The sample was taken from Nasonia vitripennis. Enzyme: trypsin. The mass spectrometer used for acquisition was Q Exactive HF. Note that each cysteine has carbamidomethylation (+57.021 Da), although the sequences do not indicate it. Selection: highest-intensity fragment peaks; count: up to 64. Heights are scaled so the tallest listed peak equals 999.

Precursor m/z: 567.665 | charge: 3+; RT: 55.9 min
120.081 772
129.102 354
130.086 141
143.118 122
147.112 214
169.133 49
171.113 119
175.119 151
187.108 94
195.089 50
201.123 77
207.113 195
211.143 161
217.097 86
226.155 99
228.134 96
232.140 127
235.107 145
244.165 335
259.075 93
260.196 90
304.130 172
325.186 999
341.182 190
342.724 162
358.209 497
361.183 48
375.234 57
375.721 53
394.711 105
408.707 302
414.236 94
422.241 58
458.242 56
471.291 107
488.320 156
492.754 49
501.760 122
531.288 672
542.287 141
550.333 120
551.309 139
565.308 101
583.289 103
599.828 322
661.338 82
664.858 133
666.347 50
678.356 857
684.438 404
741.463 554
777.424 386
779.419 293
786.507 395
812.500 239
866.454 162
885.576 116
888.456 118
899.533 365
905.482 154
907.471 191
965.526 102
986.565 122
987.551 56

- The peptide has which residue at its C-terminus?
  K, lysine.

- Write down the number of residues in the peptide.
  16 amino acid residues.

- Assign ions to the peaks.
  [(147.112, "y1"), (260.196, "y2"), (244.165, "y4++"), (786.507, "y7"), (885.576, "y8"), (195.089, "b2"), (565.308, "b6"), (408.707, "b8++"), (458.242, "b9++"), (501.760, "b10++"), (664.858, "b13++"), (129.102, "y1-H2O"), (130.086, "y1-NH3"), (661.338, "b7-H2O"), (492.754, "b10-H2O++"), (542.287, "b11-H2O++")]

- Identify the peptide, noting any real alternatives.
  HGATVVNHVSVLNLLK - very strong
Another precursor seems to contribute: FSSAGPVLSIR (2+, m/z 567.32): y1 175.119, b2 235.107, y3 375.234, y4 488.320, y6 684.438, y7 741.463, y8 812.500, y9 899.533, y10 986.565